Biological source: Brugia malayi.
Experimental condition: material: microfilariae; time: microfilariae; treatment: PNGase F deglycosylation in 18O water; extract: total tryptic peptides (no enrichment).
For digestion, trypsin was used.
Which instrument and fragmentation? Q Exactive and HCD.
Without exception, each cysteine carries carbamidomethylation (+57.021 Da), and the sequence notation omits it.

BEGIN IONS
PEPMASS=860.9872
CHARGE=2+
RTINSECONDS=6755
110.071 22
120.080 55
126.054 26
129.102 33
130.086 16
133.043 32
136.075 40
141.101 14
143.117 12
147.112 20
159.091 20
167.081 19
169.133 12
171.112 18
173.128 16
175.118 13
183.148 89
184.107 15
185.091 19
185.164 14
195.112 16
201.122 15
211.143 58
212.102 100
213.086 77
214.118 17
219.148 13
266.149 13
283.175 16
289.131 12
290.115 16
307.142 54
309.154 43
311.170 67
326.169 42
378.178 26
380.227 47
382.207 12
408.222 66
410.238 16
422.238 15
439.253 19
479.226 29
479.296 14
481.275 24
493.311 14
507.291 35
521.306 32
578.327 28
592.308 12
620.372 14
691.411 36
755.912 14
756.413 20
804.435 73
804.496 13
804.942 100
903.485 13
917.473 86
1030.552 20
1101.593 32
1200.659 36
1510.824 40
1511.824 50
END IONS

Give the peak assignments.
147.11 is y1; 307.14 is y2; 378.18 is y3; 479.23 is y4; 592.31 is y5; 917.47 is y8; 1030.55 is y9; 1101.59 is y10; 1200.66 is y11; 1510.82 is y14; 755.91 is y14^2; 804.44 is y15^2; 211.14 is b2; 422.24 is b4; 521.31 is b5; 620.37 is b6; 691.41 is b7; 804.50 is b8; 129.10 is y1-H2O; 130.09 is y1-NH3; 289.13 is y2-H2O; 290.12 is y2-NH3; 183.15 is a2; 493.31 is a5; 309.15 is int(PPN); 311.17 is int(PNV); 326.17 is int(IPD); 408.22 is int(PPNV); 410.24 is int(PNVV); 439.25 is int(IPDL); 481.28 is int(PNVVA); 507.29 is int(PPNVV); 578.33 is int(PPNVVA); 133.04 is immonium C(cam); 756.41 is y14^2 iso1; 804.94 is y15^2 iso1; 1511.82 is y14 iso1

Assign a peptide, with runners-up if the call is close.
LPPNVVAIPDLLTACK, 0.99

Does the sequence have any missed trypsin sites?
No missed sites.

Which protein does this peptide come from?
Glycerol-3-phosphate dehydrogenase [NAD(+)] (Bm13970, A0A1I9G4K6), residues 91 to 106.

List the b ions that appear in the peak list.
b2, b4, b5, b6, b7 and b8.